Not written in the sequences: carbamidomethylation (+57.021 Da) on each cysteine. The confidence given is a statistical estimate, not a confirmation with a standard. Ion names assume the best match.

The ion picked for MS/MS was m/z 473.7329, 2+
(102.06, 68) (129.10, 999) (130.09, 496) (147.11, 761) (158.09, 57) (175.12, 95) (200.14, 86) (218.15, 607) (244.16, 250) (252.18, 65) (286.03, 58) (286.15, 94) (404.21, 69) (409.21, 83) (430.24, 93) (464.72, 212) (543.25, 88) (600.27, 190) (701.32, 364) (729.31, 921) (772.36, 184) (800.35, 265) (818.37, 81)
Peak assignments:
147.11  y1
218.15  y2
404.21  y4
409.21  y7++
286.15  b2
543.25  b4
600.27  b5
729.31  b6
800.35  b7
129.10  y1-H2O
130.09  y1-NH3
200.14  y2-H2O
102.06  a1
701.32  a6
772.36  a7
464.72  p-H2O++
First choice: ERQEGEAK
Confidence: high, 99%
Theoretical neutral mass: 945.4516 Da | Error: -0.3 ppm | Bonds covered: 6 of 7 | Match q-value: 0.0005 | Source protein: DNA repair protein RAD50 (RAD50, Q92878) | Organism: Homo sapiens | Precursor neutral mass: 945.451 Da

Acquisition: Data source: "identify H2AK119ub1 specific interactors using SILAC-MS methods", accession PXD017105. Source organism: Homo sapiens. Experimental condition: strain: HEK293T; material: nuclear extract pull-down; extract: mononucleosome pull-down, in-gel digest; bait: H2AK119ub1 mononucleosome and unmodified H2A mononucleosome mixed. The proteins underwent trypsin digestion. Measured on Q Exactive (HCD).